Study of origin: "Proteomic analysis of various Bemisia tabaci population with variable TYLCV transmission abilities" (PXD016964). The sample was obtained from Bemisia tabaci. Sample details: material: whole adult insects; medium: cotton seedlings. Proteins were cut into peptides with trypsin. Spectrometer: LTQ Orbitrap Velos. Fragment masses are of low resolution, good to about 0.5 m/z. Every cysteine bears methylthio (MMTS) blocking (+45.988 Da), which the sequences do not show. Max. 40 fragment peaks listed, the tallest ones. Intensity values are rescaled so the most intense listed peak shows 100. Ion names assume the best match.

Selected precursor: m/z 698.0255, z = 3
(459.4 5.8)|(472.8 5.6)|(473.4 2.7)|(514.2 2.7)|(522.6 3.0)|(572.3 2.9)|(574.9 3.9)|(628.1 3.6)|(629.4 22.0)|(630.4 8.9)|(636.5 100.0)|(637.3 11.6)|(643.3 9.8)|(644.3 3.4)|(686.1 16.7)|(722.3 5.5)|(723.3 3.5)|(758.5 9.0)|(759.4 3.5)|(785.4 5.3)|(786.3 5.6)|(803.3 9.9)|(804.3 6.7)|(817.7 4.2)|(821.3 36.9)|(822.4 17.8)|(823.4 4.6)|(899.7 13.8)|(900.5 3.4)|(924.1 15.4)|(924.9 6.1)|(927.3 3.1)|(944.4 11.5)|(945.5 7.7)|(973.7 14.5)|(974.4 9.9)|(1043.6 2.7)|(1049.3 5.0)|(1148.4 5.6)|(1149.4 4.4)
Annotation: 636.5 is y11++ | 821.3 is b8 | 629.4 is y6 | 822.4 is b8 M+1 | 686.1 is y12++ | 924.1 is b17++ | 973.7 is b18++ | 899.7 is y17++ | 944.4 is y8 | 803.3 is b8-H2O or y15-H2O++ | 758.5 is y7 | 630.4 is y6 M+1 | 945.5 is y8 M+1 | 459.4 is y4 | 472.8 is y8++ | 1148.4 is b11 | 722.3 is b7 | 1049.3 is b10 | 1149.4 is b11 M+1 | 574.9 is b11++ | 759.4 is y7 M+1 | 522.6 is y9++ | 572.3 is y5 | 1043.6 is y9
Best candidate: YMSSGPVVPMVWEGLNVVK [near certain, 99%]
Modified residues: none
Chemical formula: C96H150N22O26S2
Calculated monoisotopic mass: 2091.0533 Da
Matched intensity: 79%
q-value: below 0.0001
Organism: Bemisia tabaci
Residues the ladder does not order: Y1-M2, S3-V7, P9-M10, N16-V17